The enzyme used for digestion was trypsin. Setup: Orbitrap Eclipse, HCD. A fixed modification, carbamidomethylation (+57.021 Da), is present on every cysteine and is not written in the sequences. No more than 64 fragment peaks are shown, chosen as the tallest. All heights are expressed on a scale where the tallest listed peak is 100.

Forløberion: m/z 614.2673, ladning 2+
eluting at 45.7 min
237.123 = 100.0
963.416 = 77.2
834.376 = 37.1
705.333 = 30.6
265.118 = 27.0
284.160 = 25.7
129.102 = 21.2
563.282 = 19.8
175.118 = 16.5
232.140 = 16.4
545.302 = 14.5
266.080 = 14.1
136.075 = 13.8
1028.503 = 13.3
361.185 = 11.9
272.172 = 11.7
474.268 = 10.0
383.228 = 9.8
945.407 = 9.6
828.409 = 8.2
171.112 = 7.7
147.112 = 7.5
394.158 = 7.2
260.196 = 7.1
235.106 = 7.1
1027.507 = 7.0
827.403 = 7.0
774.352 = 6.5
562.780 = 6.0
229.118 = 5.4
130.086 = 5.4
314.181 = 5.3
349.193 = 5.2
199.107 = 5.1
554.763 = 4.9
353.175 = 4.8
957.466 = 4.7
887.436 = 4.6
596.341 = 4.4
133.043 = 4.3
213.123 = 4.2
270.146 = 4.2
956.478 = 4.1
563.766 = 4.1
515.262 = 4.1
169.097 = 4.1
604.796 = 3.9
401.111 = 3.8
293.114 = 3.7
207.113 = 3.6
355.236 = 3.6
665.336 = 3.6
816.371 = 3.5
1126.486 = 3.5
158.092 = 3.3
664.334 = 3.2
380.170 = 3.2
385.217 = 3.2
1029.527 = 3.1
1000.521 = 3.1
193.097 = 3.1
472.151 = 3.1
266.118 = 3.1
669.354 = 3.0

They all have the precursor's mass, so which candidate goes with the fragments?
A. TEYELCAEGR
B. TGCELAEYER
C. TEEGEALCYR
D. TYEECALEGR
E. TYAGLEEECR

D

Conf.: 99%
Assigned peaks: 133.043 = imm. C(cam), 136.075 = imm. Y, 158.092 = y1-NH3, 175.118 = y1, 232.140 = y2, 237.123 = a2, 265.118 = b2, 293.114 = int YE, 353.175 = y6 2+, 361.185 = y3, 394.158 = b3, 474.268 = y4, 545.302 = y5, 705.333 = y6, 816.371 = y7-H2O, 834.376 = y7, 945.407 = y8-H2O, 963.416 = y8, 1126.486 = y9